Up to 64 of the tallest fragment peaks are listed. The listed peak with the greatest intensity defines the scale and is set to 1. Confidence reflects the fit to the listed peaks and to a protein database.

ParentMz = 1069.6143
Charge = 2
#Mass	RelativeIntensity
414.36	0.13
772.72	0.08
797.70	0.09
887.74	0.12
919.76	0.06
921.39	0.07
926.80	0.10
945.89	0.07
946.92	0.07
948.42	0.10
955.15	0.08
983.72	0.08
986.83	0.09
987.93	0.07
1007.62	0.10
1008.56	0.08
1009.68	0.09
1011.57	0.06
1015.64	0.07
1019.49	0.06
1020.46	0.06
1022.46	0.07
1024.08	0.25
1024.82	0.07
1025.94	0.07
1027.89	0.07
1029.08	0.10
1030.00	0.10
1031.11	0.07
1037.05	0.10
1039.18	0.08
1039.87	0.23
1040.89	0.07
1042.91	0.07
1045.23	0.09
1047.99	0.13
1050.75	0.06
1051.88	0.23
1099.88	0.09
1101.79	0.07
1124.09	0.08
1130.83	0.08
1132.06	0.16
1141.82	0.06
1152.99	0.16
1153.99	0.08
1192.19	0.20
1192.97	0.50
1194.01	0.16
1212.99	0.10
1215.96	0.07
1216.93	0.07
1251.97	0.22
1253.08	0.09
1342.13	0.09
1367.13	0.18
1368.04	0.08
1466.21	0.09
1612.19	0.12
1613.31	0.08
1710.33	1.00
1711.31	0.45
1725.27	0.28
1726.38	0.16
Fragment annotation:
414.36 y4
797.70 y8
926.80 y9
1039.87 y10
1152.99 y11
1251.97 y12
1367.13 y13
1466.21 y14
1710.33 y16
919.76 y17++
948.42 y18++
1019.49 y20++
772.72 b8
887.74 b9
986.83 b10
1099.88 b11
1212.99 b12
1342.13 b13
1612.19 b16
1725.27 b17
987.93 b10 iso1
1040.89 y10 iso1
1153.99 y11 iso1
1253.08 y12 iso1
1368.04 y13 iso1
1711.31 y16 iso1
1726.38 b17 iso1
Proposed sequence: TAAGKPFVDVLLENGVLPGIK (prob. 0.99)
Modified residues: none
Calculated mass: 2137.2147 Da
Precursor mass error: -0.3 ppm
Bonds covered: 13 of 20
Precursor neutral mass: 2137.214 Da
Stretches of unproven order: P6-F7, N14-V16, P18-K21

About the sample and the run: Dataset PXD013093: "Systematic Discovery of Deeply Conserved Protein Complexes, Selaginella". The sample originates from Selaginella moellendorffii. The protease used was trypsin. The instrument in this experiment was Orbitrap Fusion Lumos. Fragments were measured at unit resolution, so match them within 0.5 m/z.